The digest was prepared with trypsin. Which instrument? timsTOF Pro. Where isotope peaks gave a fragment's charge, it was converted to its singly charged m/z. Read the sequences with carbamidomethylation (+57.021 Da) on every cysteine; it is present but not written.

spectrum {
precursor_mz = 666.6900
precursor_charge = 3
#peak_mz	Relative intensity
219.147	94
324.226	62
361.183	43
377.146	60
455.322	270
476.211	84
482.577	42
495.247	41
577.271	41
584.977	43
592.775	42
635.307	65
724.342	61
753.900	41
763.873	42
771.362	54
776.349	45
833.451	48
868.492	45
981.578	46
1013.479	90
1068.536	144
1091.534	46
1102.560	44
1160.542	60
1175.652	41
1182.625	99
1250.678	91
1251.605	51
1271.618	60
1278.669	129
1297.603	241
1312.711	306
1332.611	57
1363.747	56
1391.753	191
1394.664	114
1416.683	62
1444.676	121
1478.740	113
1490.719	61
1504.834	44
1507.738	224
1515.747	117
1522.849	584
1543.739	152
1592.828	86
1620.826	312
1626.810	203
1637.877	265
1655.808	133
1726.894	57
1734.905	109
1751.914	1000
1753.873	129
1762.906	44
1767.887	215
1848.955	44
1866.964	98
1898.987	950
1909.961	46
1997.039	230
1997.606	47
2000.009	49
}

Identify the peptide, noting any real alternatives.
- VFNDPIHGHIEFHPLLI 99%

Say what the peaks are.
219.147 = a2+ | 324.226 = PLL internal | 361.183 = b3+ | 377.146 = FND internal | 455.322 = y4+ | 476.211 = b4+ | 868.492 = y7+ | 981.578 = y8+ | 1175.652 = y10+ | 1312.711 = y11+ | 1504.834 = y13-H2O+ | 1515.747 = a13+ | 1522.849 = y13+ | 1543.739 = b13+ | 1637.877 = y14+ | 1734.905 = y15-NH3+ | 1751.914 = y15+ | 1753.873 = b15+ | 1848.955 = b16-H2O+ | 1866.964 = b16+ | 1898.987 = y16+

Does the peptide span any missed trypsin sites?
There are none.

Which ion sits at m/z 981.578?
The annotation at m/z 981.578 is y8+, which stands for the last 8 residues (IEFHPLLI), charge 1+.